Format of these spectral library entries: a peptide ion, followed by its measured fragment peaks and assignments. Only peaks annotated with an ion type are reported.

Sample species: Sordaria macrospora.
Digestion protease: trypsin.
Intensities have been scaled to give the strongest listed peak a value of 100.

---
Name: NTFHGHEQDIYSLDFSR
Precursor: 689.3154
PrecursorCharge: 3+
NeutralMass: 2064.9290
mz: [173.129,175.119,188.103,195.087,198.087,201.123,216.098,223.108,244.093,245.124,249.159,251.103,262.151,277.156,285.133,316.151,324.131,345.158,354.167,392.193,409.218,467.203,479.213,500.226,507.218,524.246,524.713,637.330,666.308,694.305,706.353,706.801,724.362,795.348,805.337,806.326,823.342,843.879,869.407,887.424,934.380,951.403,1000.508,1049.414,1066.433,1115.536,1226.562]
intensity: [2,5,9,4,3,3,10,2,2,2,5,2,2,2,2,2,1,2,4,2,29,1,2,4,2,16,10,20,4,9,2,2,65,2,2,2,12,2,4,84,4,13,17,33,100,15,2]
ion: ["internal SL-CO","y1","a2","internal HG","b2-H2O","internal SL","b2","internal YS-CO","internal QD","y2-NH3","internal IY-CO","internal YS","y2","internal IY","internal FH","internal SLD","internal GHE","b3-H2O","y6-NH3++","y3-NH3","y3","b8-H2O++","internal FHGH","b4","y4-NH3","y4","b9-H2O++","y5","a6","b6","y6-H2O","b12-NH3++","y6","a7","b7-H2O","b7-NH3","b7","y14-NH3++","y7-H2O","y7","b8-NH3","b8","y8","b9-NH3","b9","y9","y10-NH3"]
ID confidence: 99%